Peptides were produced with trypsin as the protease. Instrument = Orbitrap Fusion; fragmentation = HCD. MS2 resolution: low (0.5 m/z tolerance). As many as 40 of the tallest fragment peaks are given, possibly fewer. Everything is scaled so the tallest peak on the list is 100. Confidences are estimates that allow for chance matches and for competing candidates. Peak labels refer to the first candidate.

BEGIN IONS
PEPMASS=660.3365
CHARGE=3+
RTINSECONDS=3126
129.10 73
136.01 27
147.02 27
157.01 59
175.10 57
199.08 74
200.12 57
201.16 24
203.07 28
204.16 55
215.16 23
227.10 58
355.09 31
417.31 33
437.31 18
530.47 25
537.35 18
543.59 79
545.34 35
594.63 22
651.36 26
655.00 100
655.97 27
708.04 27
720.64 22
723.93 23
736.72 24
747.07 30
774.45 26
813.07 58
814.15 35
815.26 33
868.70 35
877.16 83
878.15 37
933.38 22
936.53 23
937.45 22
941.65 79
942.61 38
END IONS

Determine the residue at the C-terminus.
Lysine, symbol K.

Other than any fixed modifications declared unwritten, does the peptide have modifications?
Nope.

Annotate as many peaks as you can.
147.02 -> y1 +K | 204.16 -> y2 +G | 417.31 -> y5 +GGV | 545.34 -> y7 +GA | 655.00 -> y13(2+) | 813.07 -> y16(2+) +SND | 877.16 -> y17(2+) +Q | 941.65 -> y18(2+) +E | 227.10 -> b2 +PE | 355.09 -> b3 +Q | 594.63 -> b10(2+) | 129.10 -> y1-H2O | 774.45 -> y9-NH3 | 199.08 -> a2 | 136.01 -> Y immonium

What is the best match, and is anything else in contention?
PEQSNDYRVVVFGAGGVGK (very strong, 99%)

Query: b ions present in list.
b2, b3 and b10.

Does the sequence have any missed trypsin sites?
1 skipped, after R8.